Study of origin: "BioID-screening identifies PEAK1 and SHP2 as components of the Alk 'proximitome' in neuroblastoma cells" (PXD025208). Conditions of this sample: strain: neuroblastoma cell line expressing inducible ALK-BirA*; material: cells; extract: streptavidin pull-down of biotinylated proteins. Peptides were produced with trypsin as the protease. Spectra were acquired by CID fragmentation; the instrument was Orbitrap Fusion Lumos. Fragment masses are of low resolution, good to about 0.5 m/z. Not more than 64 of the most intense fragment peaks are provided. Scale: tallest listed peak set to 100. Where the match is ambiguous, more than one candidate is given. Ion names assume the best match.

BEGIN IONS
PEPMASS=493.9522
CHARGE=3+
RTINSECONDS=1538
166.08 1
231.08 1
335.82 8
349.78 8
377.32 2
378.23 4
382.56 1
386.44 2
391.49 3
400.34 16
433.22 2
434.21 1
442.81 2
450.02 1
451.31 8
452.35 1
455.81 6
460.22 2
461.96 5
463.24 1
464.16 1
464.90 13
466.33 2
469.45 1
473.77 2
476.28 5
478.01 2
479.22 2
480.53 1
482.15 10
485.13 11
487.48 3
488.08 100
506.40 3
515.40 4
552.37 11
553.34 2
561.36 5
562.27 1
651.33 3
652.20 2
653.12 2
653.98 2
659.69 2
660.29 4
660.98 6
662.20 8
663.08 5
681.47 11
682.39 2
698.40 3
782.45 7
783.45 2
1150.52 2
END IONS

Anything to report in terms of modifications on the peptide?
Yes, this peptide has a TMTpro tag on the N-terminus and a TMTpro tag on K7.

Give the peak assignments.
b4 2+ = 400.34; y1 = 451.31; y1 isotope = 452.35; b5-H2O 2+ = 455.81; y5 2+ = 460.22; b5 2+ = 464.90; precursor-H2O 3+ = 488.08; b6-H2O 2+ = 506.40; y2 = 552.37; y2 isotope = 553.34; b2 = 561.36; b2 isotope = 562.27; y3 = 681.47; y3 isotope = 682.39; b3 = 698.40; y4 = 782.45; y4 isotope = 783.45

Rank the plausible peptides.
[TMTpro]-QQHTETK[TMTpro] (firm, 99%)

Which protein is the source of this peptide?
Signal transducing adapter molecule 2 (STAM2, O75886), residues 183 to 189.